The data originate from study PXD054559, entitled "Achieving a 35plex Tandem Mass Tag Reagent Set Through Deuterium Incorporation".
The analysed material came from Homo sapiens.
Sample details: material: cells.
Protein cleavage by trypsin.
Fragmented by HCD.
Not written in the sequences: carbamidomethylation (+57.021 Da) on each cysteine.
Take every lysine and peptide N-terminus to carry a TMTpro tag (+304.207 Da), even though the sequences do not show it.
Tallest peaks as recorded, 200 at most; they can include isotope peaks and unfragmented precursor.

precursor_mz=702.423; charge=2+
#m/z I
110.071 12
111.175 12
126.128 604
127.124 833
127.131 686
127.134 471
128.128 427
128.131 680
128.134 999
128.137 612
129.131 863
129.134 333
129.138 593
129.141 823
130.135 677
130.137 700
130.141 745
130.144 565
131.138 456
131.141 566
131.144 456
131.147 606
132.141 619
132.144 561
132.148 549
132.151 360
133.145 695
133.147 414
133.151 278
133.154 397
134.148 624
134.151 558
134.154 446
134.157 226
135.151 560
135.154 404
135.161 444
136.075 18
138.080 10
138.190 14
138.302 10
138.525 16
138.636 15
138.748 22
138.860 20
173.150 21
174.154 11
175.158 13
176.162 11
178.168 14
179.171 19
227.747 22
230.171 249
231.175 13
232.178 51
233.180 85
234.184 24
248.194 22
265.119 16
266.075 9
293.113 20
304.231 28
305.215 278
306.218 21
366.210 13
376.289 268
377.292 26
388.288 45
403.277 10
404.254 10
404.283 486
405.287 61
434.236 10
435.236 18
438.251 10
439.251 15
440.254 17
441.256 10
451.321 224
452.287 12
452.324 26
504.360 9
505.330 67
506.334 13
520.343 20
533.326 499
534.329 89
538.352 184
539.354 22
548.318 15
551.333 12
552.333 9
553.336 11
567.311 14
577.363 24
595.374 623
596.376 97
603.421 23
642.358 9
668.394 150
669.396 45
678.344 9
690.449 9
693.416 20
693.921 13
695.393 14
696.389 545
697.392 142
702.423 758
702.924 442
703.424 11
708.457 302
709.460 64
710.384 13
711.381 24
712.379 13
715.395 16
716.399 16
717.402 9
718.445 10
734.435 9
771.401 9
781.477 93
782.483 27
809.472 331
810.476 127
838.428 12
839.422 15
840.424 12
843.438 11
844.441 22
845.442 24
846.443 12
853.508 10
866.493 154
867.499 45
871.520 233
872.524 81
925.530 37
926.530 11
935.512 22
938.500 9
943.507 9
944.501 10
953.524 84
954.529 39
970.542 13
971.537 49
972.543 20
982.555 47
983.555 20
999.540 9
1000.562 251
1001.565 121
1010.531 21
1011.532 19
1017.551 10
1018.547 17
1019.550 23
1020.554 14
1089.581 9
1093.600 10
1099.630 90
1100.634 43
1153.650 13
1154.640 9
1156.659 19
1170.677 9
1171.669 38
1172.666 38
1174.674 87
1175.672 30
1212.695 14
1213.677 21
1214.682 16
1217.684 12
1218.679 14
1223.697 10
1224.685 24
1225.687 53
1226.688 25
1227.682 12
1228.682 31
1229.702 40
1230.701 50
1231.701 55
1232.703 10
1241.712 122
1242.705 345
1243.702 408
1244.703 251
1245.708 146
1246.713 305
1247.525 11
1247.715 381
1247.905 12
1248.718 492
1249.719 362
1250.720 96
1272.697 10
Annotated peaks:
| m/z | ion |
|---|---|
| 126.128 | tag reporter |
| 127.124 | tag reporter |
| 127.131 | tag reporter |
| 127.134 | tag reporter |
| 128.128 | tag reporter |
| 128.131 | tag reporter |
| 128.134 | tag reporter |
| 128.137 | tag reporter |
| 129.131 | tag reporter |
| 129.134 | tag reporter |
| 129.138 | tag reporter |
| 129.141 | tag reporter |
| 130.135 | tag reporter |
| 130.137 | tag reporter |
| 130.141 | tag reporter |
| 130.144 | tag reporter |
| 131.138 | tag reporter |
| 131.141 | tag reporter |
| 131.144 | tag reporter |
| 131.147 | tag reporter |
| 132.141 | tag reporter |
| 132.144 | tag reporter |
| 132.148 | tag reporter |
| 132.151 | tag reporter |
| 133.145 | tag reporter |
| 133.147 | tag reporter |
| 133.151 | tag reporter |
| 133.154 | tag reporter |
| 134.148 | tag reporter |
| 134.151 | tag reporter |
| 134.154 | tag reporter |
| 134.157 | tag reporter |
| 135.151 | tag reporter |
| 135.154 | tag reporter |
| 135.161 | tag reporter |
| 136.075 | Y immonium |
| 265.119 | internal-EY-28 |
| 293.113 | internal-EY |
| 305.215 | tag ion |
| 306.218 | tag ion iso1 |
| 376.289 | a1 |
| 377.292 | a1 iso1 |
| 404.283 | b1 |
| 405.287 | b1 iso1 |
| 451.321 | y1 |
| 452.324 | y1 iso1 |
| 505.330 | a2 |
| 506.334 | a2 iso1 |
| 520.343 | y2-18 |
| 533.326 | b2 |
| 534.329 | b2 iso1 |
| 538.352 | y2 |
| 539.354 | y2 iso1 |
| 577.363 | y3-18 |
| 595.374 | y3 |
| 596.376 | y3 iso1 |
| 668.394 | a3 |
| 669.396 | a3 iso1 |
| 690.449 | y4-18 |
| 693.416 | parent-18^2 |
| 693.921 | parent-18^2 iso1 |
| 696.389 | b3 |
| 697.392 | b3 iso1 |
| 702.423 | parent^2 |
| 702.924 | parent^2 iso1 |
| 703.424 | parent^2 iso2 |
| 708.457 | y4 |
| 709.460 | y4 iso1 |
| 781.477 | a4 |
| 782.483 | a4 iso1 |
| 809.472 | b4 |
| 810.476 | b4 iso1 |
| 853.508 | y5-18 |
| 866.493 | b5 |
| 867.499 | b5 iso1 |
| 871.520 | y5 |
| 872.524 | y5 iso1 |
| 925.530 | a6 |
| 926.530 | a6 iso1 |
| 935.512 | b6-18 |
| 953.524 | b6 |
| 954.529 | b6 iso1 |
| 982.555 | y6-18 |
| 983.555 | y6-18 iso1 |
| 1000.562 | y6 |
| 1001.565 | y6 iso1 |
Putative peptide: VEYLGSK
Confidence in the match: 99%
Modifications: only the fixed ones; Molecular formula: C52[13C]14H108N10[15N]4O18; Backbone bonds with an ion: 6 of 6; Protein match: TIMELESS-interacting protein (TIPIN, Q9BVW5); Protein's organism: Homo sapiens; Neutral mass: 1402.831 Da; Order taken from the database: none